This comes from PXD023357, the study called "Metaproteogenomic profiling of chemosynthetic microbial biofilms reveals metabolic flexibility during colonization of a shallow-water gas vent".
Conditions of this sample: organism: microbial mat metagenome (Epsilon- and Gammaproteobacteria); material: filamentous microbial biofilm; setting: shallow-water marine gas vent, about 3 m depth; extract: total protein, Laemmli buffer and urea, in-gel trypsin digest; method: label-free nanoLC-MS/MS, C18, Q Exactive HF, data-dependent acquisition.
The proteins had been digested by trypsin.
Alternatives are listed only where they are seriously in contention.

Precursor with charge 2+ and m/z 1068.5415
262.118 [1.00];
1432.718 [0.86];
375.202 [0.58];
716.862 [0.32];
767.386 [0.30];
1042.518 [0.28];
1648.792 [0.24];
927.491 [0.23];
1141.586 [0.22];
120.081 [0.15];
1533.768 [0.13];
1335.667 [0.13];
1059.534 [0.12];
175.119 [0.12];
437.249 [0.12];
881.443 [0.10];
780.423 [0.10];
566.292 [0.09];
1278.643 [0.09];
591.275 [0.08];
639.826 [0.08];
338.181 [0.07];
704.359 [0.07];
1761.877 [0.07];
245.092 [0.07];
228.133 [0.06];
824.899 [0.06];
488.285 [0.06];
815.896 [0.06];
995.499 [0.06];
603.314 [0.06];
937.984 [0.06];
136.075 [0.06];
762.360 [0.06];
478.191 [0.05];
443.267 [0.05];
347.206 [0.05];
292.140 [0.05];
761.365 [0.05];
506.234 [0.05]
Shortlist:
#1 FNIIDTPGHVDFTIEVYR, 0.99
Modifications: none | Formula: C99H146N24O29 | Calculated monoisotopic mass: 2135.0688 Da | Error: -0.1 ppm | Backbone bonds with an ion: 15 of 17 | Order not fixed by the main ion series: F1-N2, T13-I14
Fragment ions: 120.081 -> immonium F | 136.075 -> immonium Y | 175.119 -> y_1 | 228.133 -> internal-NI | 245.092 -> b_2-NH3 | 262.118 -> b_2 | 292.140 -> internal-PGH | 338.181 -> y_2 | 347.206 -> a_3 | 375.202 -> b_3 | 437.249 -> y_3 | 488.285 -> b_4 | 506.234 -> internal-PGHVD | 566.292 -> y_4 | 603.314 -> b_5 | 639.826 -> y_10 2+ | 704.359 -> b_6 | 716.862 -> y_12 2+ | 767.386 -> y_13 2+ | 780.423 -> y_6 | 815.896 -> y_14-H2O 2+ | 824.899 -> y_14 2+ | 881.443 -> y_15 2+ | 927.491 -> y_7 | 937.984 -> y_16 2+ | 995.499 -> b_9 | 1042.518 -> y_8 | 1059.534 -> p-H2O 2+ | 1141.586 -> y_9 | 1278.643 -> y_10 | 1335.667 -> y_11 | 1432.718 -> y_12 | 1533.768 -> y_13 | 1648.792 -> y_14 | 1761.877 -> y_15